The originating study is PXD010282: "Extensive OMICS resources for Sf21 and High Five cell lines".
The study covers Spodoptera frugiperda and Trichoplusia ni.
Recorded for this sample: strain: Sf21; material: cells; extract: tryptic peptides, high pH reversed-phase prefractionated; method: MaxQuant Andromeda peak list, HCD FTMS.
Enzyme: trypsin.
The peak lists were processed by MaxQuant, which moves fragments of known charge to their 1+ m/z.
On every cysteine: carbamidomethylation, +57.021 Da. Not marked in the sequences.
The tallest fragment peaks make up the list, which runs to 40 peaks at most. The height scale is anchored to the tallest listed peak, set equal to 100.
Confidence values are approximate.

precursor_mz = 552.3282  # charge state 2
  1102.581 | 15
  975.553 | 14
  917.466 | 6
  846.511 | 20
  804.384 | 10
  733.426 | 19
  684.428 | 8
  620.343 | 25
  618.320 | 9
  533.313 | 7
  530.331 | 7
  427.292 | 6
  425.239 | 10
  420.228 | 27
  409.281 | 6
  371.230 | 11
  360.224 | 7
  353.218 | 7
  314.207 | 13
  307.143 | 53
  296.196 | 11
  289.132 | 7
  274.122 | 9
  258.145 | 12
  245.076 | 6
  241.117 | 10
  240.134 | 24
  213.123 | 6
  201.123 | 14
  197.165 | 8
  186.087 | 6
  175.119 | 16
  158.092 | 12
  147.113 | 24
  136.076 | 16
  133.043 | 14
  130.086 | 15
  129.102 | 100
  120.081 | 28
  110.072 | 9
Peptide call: KEIISILCK (0.50); alternatively KEILSILCK (0.50)
Marked peaks, taking the likeliest candidate: 129.102 -> y1-18, 307.143 -> y2, 420.228 -> y3, 620.343 -> y5, 240.134 -> b2-18, 147.113 -> y1, 846.511 -> y7, 733.426 -> y6, 130.086 -> y1-17, 201.123 -> int. IS, 133.043 -> imm(C(cam)), 975.553 -> y8, 314.207 -> int. IIS, 258.145 -> b2, 296.196 -> int. IIS-18, 371.230 -> b3, 241.117 -> b2-17, 274.122 -> int. LC, 684.428 -> b6, 533.313 -> y4, 289.132 -> y2-18, 353.218 -> b3-18, 427.292 -> int. IISI